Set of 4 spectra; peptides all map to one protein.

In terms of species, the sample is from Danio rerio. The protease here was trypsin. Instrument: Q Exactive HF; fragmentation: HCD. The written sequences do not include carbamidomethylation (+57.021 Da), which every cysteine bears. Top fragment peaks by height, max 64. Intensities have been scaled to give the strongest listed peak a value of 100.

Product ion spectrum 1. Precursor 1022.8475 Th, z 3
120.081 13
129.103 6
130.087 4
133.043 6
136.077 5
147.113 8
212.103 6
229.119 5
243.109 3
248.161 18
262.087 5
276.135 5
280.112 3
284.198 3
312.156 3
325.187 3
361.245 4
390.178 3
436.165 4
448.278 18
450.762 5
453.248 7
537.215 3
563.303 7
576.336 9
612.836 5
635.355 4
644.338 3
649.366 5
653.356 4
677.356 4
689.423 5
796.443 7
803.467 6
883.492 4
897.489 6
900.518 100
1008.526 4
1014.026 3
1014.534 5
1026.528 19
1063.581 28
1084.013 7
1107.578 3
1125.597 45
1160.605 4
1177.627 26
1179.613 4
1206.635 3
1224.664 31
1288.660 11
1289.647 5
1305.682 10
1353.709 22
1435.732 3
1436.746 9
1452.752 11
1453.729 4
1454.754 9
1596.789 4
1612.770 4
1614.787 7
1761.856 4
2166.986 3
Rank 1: GIILDHFTEVVETCFQNYPNLQSITK
Reliability: 99%
Matched peaks:
Imm-F	120.08
y1-H2O	129.10
y1-NH3	130.09
Imm-C(cam)	133.04
Imm-Y	136.08
y1	147.11
int. PN	212.10
int. LD	229.12
int. QN	243.11
y2	248.16
int. TC	262.09
int. FQ	276.14
b3	284.20
b6^2+	325.19
y3	361.25
int. FQN	390.18
int. CFQ	436.17
y4	448.28
y8^2+	450.76
int. PNLQ	453.25
int. TCFQ	537.22
b10^2+	563.30
y5	576.34
b11^2+	612.84
y11-H2O^2+	644.34
b6	649.37
b12^2+	677.36
y6	689.42
b7	796.44
y7	803.47
y8-NH3	883.49
b8	897.49
y8	900.52
b9-H2O	1008.53
b9	1026.53
y9	1063.58
b18^2+	1084.01
b10-H2O	1107.58
b10	1125.60
y10-NH3	1160.61
y10	1177.63
b11	1224.66
y11-NH3	1288.66
y11	1305.68
b12	1353.71
y12-NH3	1435.73
b13-H2O	1436.75
y12	1452.75
b13	1454.75
b14-H2O	1596.79
y13	1612.77
b14	1614.79
b15	1761.86

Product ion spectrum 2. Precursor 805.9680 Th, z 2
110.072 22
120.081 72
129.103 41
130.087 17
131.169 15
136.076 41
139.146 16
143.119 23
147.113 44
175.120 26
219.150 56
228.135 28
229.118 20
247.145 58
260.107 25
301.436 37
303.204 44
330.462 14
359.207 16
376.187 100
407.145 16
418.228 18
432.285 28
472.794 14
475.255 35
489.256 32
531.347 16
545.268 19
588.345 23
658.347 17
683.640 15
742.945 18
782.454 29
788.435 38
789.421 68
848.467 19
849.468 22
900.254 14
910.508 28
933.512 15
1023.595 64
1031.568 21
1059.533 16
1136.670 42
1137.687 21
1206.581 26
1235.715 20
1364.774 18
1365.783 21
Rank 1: VFEVILQNHVATLK
Reliability: 99%
Matched peaks:
Imm-H	110.07
Imm-F	120.08
y1-H2O	129.10
y1-NH3	130.09
y1	147.11
a2	219.15
int. EV	229.12
b2	247.15
b3	376.19
y4	432.29
b4	475.26
y5	531.35
b5	588.35
y7	782.45
y8	910.51
y9	1023.60
y10	1136.67
y12	1364.77
y12 isotope	1365.78

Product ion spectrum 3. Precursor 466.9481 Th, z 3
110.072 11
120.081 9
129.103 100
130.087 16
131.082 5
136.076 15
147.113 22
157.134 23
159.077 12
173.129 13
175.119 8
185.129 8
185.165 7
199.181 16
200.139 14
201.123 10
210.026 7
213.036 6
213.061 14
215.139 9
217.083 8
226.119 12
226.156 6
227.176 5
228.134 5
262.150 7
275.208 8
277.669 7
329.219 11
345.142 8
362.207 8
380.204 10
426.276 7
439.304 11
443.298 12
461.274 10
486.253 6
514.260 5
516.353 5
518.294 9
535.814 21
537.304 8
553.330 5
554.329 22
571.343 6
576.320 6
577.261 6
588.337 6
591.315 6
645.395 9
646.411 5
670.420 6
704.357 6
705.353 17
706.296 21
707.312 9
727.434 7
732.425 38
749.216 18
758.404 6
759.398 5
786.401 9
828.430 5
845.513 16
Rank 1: KSLPQLSEQIKK
Reliability: 99%
Matched peaks:
y1-H2O	129.10
y1-NH3	130.09
y1	147.11
y2	275.21
b5^2+	277.67
b3	329.22
int. SEQ	345.14
b4	426.28
precursor-NH3^3+	461.27
y4	516.35
y9^2+	535.81
b5-NH3	537.30
b5	554.33
y5	645.40
y6	732.43
y7	845.51

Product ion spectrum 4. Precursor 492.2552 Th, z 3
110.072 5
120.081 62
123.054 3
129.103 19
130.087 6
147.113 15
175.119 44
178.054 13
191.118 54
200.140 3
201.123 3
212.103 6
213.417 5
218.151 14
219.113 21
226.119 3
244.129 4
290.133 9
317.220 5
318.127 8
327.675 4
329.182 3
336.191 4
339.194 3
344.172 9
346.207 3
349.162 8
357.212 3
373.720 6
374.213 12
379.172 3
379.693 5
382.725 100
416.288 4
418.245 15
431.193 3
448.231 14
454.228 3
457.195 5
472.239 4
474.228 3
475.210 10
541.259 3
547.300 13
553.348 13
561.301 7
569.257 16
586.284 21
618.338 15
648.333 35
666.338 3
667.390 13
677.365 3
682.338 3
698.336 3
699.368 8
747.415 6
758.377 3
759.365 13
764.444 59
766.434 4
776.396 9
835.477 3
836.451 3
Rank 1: DKIDNIQSSQQAK
Reliability: 99%
Matched peaks:
y1-H2O	129.10
y1-NH3	130.09
y1	147.11
y2-H2O	200.14
y2-NH3	201.12
y2	218.15
b2-H2O	226.12
b2	244.13
y3-NH3	329.18
y3	346.21
b3	357.21
y7-H2O^2+	379.69
b4-H2O	454.23
b4	472.24
y5	561.30
b5-NH3	569.26
b5	586.28
y6	648.33
b6-NH3	682.34
b6	699.37
y7-H2O	758.38
y7-NH3	759.37
y7	776.40

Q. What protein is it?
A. Myxovirus (Influenza virus) resistance G isoform X1 (mxg, A0A8M3APM4).

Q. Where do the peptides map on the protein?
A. KSLPQLSEQIKK (334-345), VFEVILQNHVATLK (446-459), GIILDHFTEVVETCFQNYPNLQSITK (471-496), DKIDNIQSSQQAK (497-509).

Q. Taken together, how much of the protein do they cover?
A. Sequence coverage is 10% (65 of 645 residues).